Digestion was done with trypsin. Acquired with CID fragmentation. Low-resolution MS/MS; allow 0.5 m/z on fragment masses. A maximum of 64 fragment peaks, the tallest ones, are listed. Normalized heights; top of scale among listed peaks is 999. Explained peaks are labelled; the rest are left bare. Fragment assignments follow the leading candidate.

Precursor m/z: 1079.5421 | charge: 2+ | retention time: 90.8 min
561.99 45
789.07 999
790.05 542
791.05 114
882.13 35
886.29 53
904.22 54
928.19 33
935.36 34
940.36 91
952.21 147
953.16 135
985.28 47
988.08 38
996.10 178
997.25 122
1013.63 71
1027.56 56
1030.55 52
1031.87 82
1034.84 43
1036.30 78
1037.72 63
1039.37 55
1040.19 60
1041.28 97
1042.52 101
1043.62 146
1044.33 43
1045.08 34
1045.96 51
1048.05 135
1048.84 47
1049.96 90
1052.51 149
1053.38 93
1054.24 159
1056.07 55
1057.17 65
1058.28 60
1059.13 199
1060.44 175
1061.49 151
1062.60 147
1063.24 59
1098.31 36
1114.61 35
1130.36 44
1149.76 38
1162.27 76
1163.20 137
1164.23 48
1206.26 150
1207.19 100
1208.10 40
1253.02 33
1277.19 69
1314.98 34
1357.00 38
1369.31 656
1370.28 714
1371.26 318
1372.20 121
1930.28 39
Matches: not identified
Measured neutral mass: 2157.070 Da